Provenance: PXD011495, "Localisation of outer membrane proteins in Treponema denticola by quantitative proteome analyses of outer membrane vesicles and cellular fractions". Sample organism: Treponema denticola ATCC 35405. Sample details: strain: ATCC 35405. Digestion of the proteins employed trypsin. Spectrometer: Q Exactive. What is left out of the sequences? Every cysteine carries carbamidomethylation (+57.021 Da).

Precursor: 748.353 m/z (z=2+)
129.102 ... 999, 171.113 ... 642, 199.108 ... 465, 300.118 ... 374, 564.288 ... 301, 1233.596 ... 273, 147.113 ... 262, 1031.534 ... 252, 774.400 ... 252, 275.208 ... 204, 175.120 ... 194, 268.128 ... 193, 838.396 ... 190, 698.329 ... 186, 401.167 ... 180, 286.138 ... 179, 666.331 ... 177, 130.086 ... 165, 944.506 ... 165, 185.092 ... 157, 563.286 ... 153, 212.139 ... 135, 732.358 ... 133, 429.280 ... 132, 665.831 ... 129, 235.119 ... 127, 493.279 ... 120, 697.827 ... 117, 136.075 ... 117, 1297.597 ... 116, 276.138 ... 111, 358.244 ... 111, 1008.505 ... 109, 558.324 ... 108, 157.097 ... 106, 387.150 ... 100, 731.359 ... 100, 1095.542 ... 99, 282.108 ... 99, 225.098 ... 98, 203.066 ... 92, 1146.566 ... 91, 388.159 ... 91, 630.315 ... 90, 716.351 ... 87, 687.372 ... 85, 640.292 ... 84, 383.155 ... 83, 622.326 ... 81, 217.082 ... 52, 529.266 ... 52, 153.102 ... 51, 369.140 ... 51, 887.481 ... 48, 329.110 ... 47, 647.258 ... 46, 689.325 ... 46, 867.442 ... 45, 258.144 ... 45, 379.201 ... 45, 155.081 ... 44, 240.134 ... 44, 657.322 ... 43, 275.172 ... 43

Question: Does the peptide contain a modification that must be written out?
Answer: Yes, it bears oxidation on M12.

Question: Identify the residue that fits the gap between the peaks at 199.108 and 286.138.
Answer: They sit 87.030 apart, and that matches serine (S) (residue mass 87.032).

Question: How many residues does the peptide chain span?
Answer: It has 14 residues.

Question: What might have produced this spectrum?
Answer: TPSDSGLSEEAM[Oxidation]KK
Est. probability: 0.99

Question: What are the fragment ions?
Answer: 129.102: y1-18; 130.086: y1-17; 147.113: y1; 171.113: a2; 199.108: b2; 258.144: a3; 268.128: b3-18; 275.208: y2; 282.108: internal-PSD-18; 286.138: b3; 300.118: internal-PSD; 358.244: y3-64; 383.155: b4-18; 387.150: internal-PSDS; 401.167: b4; 429.280: y4-64; 493.279: y4; 558.324: y5-64; 622.326: y5; 640.292: b7-18; 665.831: y13-64^2; 666.331: y13-64^2 iso1; 687.372: y6-64; 697.827: y13^2; 698.329: y13^2 iso1; 716.351: prec-64^2; 774.400: y7-64; 838.396: y7; 887.481: y8-64; 944.506: y9-64; 1008.505: y9; 1031.534: y10-64; 1095.542: y10; 1146.566: y11-64; 1233.596: y12-64; 1297.597: y12

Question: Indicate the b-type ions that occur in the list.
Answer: b2, b3 and b4.

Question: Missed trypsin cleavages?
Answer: The peptide has 1, after K13.

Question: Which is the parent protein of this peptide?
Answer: Protein-export membrane protein SecG (secG, Q73NB7), residues 77 to 90.

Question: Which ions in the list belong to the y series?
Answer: y1, y2, y4, y5, y7, y9, y10, y12 and y13.